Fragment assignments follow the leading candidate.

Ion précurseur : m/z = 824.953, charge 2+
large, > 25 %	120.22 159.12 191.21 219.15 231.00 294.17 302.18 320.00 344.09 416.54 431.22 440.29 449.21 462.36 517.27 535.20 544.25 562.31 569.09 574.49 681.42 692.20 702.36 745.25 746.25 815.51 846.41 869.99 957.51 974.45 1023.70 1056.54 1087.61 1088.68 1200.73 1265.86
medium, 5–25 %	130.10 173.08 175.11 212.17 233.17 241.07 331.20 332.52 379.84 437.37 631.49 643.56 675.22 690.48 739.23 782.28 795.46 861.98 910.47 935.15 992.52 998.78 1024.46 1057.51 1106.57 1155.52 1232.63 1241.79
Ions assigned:
  294.17 y2
  535.20 y4
  745.25 y6
  846.41 y7
  974.45 y8
  1087.61 y9
  1200.73 y10
  219.15 b2
  320.00 b3
  449.21 b4
  562.31 b5
  675.22 b6
  130.10 y1-NH3
  517.27 y4-H2O
  302.18 b3-H2O
  431.22 b4-H2O
  191.21 a2
  544.25 b5-H2O or y9++
  746.25 y6 isotope
  1088.68 y9 isotope
Best hit: FATEILQTPIQLM(ox)K
Confidence: about even, 50%
Could also be: FATEILQTPLQLM(ox)K (about even, 50%)
These differ only by I and L, which have the same mass.
Observed mass: 1647.891 Da

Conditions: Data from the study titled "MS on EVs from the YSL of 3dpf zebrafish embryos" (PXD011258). Species: Danio rerio. Conditions of this sample: material: extracellular vesicles. Protein digestion was performed with trypsin. MS2 spectra: HCD, acquired on LTQ Orbitrap. Fragment m/z values are accurate only to about 0.5.